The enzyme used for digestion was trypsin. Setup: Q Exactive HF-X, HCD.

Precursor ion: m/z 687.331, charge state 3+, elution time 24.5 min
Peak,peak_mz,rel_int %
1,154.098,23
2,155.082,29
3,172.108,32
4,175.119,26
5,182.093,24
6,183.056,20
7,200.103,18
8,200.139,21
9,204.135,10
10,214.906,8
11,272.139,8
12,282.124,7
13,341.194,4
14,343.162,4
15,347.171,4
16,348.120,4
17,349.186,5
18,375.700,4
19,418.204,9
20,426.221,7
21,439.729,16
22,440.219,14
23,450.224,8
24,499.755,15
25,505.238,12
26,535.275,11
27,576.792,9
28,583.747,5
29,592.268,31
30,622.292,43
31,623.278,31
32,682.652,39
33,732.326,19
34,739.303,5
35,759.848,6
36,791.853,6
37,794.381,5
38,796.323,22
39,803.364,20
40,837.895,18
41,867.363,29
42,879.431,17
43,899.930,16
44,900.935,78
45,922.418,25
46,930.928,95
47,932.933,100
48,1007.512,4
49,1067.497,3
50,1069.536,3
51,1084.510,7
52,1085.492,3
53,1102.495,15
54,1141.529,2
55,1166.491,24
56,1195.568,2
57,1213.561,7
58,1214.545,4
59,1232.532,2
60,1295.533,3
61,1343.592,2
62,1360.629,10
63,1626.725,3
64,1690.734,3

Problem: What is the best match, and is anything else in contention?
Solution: AKGESNIFEESQERNHGK [very high, 99%]

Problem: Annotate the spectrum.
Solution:
930.928  y16²⁺
922.418  y16-NH3²⁺
200.139  b2
837.895  y14²⁺
204.135  y2
1360.629  y11
1084.510  y9
1213.561  y10
794.381  y13²⁺
341.194  y3
1067.497  y9-NH3
1343.592  y11-NH3

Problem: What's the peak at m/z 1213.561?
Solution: The annotation at m/z 1213.561 is y10, which stands for the last 10 residues (EESQERNHGK), charge 1+.

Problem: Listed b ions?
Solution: b2.